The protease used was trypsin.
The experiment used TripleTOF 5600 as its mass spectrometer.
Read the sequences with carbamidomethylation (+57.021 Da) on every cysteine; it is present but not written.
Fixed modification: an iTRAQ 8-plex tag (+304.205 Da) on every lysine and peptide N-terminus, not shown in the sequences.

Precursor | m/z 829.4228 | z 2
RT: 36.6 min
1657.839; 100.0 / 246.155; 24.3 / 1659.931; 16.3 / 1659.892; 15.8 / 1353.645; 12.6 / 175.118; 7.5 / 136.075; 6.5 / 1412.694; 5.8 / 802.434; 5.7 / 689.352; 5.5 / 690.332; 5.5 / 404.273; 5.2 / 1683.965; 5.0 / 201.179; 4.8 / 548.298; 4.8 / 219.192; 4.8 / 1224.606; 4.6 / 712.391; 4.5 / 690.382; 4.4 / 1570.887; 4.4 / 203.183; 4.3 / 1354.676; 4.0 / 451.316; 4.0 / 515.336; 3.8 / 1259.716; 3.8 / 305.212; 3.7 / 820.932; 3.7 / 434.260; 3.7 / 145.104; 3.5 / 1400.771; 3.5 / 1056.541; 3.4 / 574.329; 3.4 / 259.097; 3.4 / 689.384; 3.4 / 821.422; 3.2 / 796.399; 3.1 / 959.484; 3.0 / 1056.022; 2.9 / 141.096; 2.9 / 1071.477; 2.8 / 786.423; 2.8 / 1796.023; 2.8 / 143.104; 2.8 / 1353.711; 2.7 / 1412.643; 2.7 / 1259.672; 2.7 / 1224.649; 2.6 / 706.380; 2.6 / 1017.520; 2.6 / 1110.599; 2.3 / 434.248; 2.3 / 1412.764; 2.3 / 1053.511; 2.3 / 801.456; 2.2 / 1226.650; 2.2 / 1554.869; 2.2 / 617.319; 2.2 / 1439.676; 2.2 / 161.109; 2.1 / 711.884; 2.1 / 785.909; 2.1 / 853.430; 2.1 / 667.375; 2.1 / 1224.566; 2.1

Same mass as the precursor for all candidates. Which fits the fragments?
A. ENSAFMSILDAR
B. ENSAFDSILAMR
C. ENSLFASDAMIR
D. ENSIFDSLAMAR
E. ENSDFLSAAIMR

A. The counts of b and y ions that match are 8 for A, 6 for B, 4 for C, 6 for D and 4 for E.

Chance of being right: 99%
Fragment annotation: 175.118 -> y1; 246.155 -> y2; 305.212 -> whole tag; 434.260 -> b1; 548.298 -> b2; 617.319 -> b3-H2O; 689.352 -> b4-NH3; 706.380 -> b4; 820.932 -> p-NH3++; 853.430 -> b5; 1053.511 -> b7-H2O; 1224.606 -> y11; 1412.694 -> b10; 1657.839 -> p